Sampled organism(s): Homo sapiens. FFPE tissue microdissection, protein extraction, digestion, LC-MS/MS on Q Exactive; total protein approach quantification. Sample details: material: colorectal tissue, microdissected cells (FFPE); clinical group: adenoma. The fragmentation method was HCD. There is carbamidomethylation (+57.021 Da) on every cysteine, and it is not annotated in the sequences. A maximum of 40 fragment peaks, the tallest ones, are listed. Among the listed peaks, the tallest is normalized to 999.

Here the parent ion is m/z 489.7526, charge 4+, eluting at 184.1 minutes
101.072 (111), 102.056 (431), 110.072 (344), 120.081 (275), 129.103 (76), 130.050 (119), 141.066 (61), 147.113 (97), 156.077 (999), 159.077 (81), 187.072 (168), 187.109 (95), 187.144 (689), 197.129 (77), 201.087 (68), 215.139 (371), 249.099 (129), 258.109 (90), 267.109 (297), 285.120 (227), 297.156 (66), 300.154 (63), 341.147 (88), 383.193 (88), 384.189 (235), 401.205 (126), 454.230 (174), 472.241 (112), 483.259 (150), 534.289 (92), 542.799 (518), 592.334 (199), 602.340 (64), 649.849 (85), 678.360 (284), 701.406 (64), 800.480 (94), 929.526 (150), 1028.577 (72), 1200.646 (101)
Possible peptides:
#1 TLADAEGDVFRGLQVVEH, 0.99
Formula: C85H134N24O29
Calculated monoisotopic mass: 1954.9749 Da
Intensity explained: 84%
Bonds covered: 11 of 17
Source protein: Methylmalonate-semialdehyde/malonate-semialdehyde dehydrogenase [acylating], mitochondrial (ALDH6A1, Q02252)
Residues: 130-147
Species: Homo sapiens
Measured neutral mass: 1954.981 Da
Peak identities:
ion	m/z
Q immonium	101.072
E immonium	102.056
H immonium	110.072
F immonium	120.081
y1	156.077
internal AD-CO	159.077
internal AD	187.072
a2	187.144
b2-H2O	197.129
internal AE	201.087
b2	215.139
internal ADA	258.109
y2-H2O	267.109
y2	285.120
y5-H2O^2	297.156
internal LAD	300.154
b4-H2O	383.193
y3	384.189
b4	401.205
b5-H2O	454.230
b5	472.241
y4	483.259
y9-NH3^2	534.289
y9^2	542.799
y10^2	592.334
y11^2	649.849
y12^2	678.360